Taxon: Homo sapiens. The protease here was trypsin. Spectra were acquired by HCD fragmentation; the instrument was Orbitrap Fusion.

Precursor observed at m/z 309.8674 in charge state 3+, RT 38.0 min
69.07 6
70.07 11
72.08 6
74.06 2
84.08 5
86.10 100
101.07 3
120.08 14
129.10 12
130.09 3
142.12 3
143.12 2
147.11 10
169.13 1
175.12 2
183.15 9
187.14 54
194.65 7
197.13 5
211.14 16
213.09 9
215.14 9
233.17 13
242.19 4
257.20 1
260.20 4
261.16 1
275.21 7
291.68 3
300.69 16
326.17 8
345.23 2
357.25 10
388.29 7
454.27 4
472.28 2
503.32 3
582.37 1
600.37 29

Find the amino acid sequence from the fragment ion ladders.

The precursor is at m/z 309.8674, its charge is 3+, and its neutral mass is 926.580 Da.

y series, C-terminal end first, starting from the mass of water plus a proton (19.018):
y1 147.11: +128.09 = K
y2 275.21: +128.10 = K
y3 388.29: +113.08 = L/I
y4 503.32: +115.03 = D
y5 600.37: +97.05 = P
Remaining mass between the last y ion and MH+: 327.22 = a gap (residues unknown)

Putting the steps together: (327.22 Da)PDLKK. This is not a full sequence. Leu and Ile weigh the same, so both are written L.

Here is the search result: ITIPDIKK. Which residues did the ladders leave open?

- ITI: calculated 327.216, observed 327.22
The whole peptide comes to 926.580 Da, against 926.580 measured.

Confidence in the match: 0.99
Assignments: 86.10 = imm. L/I; 187.14 = a2+; 600.37 = y5+; 211.14 = internal IP; 300.69 = y5++; 129.10 = y1-H2O+; 70.07 = imm. P; 147.11 = y1+; 213.09 = internal PD; 183.15 = internal IP-CO; 215.14 = b2+; 326.17 = internal IPD; 194.65 = y3++; 388.29 = y3+; 275.21 = y2+; 197.13 = b2-H2O+; 84.08 = imm. K-NH3; 242.19 = internal IK; 454.27 = internal PDIK; 291.68 = y5-H2O++; 130.09 = y1-NH3+; 503.32 = y4+; 74.06 = y1++; 582.37 = y5-H2O+; 257.20 = y2-H2O+